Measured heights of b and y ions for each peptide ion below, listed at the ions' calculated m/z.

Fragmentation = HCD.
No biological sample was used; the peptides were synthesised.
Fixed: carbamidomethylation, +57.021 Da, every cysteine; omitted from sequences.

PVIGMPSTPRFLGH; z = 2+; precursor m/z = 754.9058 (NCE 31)
(156.077, 75%) <y1>
(197.128, 47%) <b2>
(213.098, 5%) <y2>
(310.213, 10%) <b3>
(326.182, 5%) <y3>
(367.234, 29%) <b4>
(498.274, 11%) <b5>
(506.272, 16%) <y9++>
(656.845, 15%) <y12++>
(726.405, 9%) <y6>
(914.484, 7%) <y8>
(1011.537, 100%) <y9>
(1142.578, 7%) <y10>
(1199.599, 40%) <y11>
(1312.683, 19%) <y12>
(1353.735, 10%) <b13>

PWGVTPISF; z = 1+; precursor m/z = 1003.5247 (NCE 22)
(284.139, 6%) <b2>
(341.161, 7%) <b3>
(440.229, 17%) <b4>
(463.255, 45%) <y4>
(541.277, 100%) <b5>
(564.303, 40%) <y5>
(638.330, 6%) <b6>
(663.371, 2%) <y6>
(720.393, 14%) <y7>
(751.414, 46%) <b7>
(838.446, 33%) <b8>
(906.472, 5%) <y8>

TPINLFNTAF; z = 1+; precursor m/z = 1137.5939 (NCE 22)
(199.108, 1%) <b2>
(312.192, 2%) <b3>
(338.171, 1%) <y3>
(426.235, 14%) <b4>
(452.214, 2%) <y4>
(539.319, 62%) <b5>
(599.282, 5%) <y5>
(686.387, 70%) <b6>
(712.366, 7%) <y6>
(800.430, 50%) <b7>
(826.409, 18%) <y7>
(901.478, 71%) <b8>
(939.493, 5%) <y8>
(972.515, 100%) <b9>
(1036.546, 4%) <y9>